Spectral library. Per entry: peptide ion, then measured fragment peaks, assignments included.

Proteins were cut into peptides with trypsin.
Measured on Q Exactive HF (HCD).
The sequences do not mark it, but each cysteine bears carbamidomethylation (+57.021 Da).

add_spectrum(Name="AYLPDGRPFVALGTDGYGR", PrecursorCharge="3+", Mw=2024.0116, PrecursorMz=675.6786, peakList=[
    (156.077,14),
    (175.121,20,"y1"),
    (185.092,7),
    (202.083,5),
    (203.103,5),
    (207.113,54,"a2"),
    (225.900,10),
    (230.078,18),
    (232.062,19),
    (235.108,49,"b2"),
    (269.162,5),
    (298.176,10),
    (310.178,6),
    (343.162,11),
    (385.206,6),
    (411.226,6),
    (420.724,5),
    (429.229,6),
    (452.228,19,"y4"),
    (491.241,9),
    (501.302,6),
    (571.313,5),
    (572.339,11),
    (664.351,8),
    (665.839,9),
    (666.325,45),
    (667.316,6),
    (668.306,7,"y6"),
    (685.429,9),
    (725.320,20,"y7"),
    (730.355,9),
    (733.384,35,"y14^2"),
    (756.470,14),
    (757.460,6),
    (778.434,6),
    (790.901,5,"y15^2"),
    (827.507,11),
    (830.419,6,"y16-H2O^2"),
    (830.920,10,"y16-NH3^2"),
    (838.411,9,"y8"),
    (839.423,100,"y16^2"),
    (841.443,9),
    (848.467,5),
    (849.483,10),
    (857.437,14),
    (858.433,27),
    (864.432,7),
    (893.418,7),
    (895.971,15,"y17^2"),
    (909.442,6,"y9"),
    (919.510,5),
    (920.504,8),
    (928.543,13),
    (997.515,6),
    (1007.471,12),
    (1020.566,6),
    (1021.561,11),
    (1022.549,6),
    (1027.488,10),
    (1041.630,5),
    (1088.570,6),
    (1174.559,11),
    (1226.606,6),
    (1252.638,7,"y12")
])
Certainty: confident

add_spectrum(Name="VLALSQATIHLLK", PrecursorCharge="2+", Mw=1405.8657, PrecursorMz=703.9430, peakList=[
    (147.113,9,"y1"),
    (157.134,18),
    (169.134,8),
    (171.076,4),
    (185.129,27),
    (185.164,13,"a2"),
    (187.108,6),
    (197.129,6),
    (210.080,5),
    (213.160,14,"b2"),
    (216.098,5),
    (216.135,6),
    (225.893,4),
    (225.921,4),
    (232.062,10),
    (234.146,27),
    (239.175,4),
    (254.149,8),
    (258.110,4),
    (270.145,9),
    (272.160,9),
    (280.166,6),
    (284.198,53,"b3"),
    (317.181,5),
    (335.146,4),
    (335.193,46),
    (341.183,8),
    (353.219,14),
    (355.199,11),
    (369.178,8),
    (371.230,19),
    (386.202,5),
    (404.216,11),
    (422.226,100),
    (422.299,5),
    (427.252,5),
    (436.257,20),
    (442.233,5),
    (454.268,34),
    (472.282,5),
    (485.274,3),
    (505.276,4),
    (510.342,5,"y4"),
    (521.294,81),
    (523.292,10),
    (541.299,16),
    (559.310,6),
    (618.351,4),
    (634.381,5),
    (661.385,6),
    (669.397,26),
    (675.384,20),
    (687.405,47),
    (724.472,3,"y6"),
    (774.439,5),
    (795.513,10,"y7"),
    (845.439,8),
    (847.457,4),
    (871.502,35),
    (878.478,4),
    (1007.517,4),
    (1010.601,14,"y9"),
    (1123.686,6,"y10"),
    (1194.722,10,"y11")
])
Certainty: confident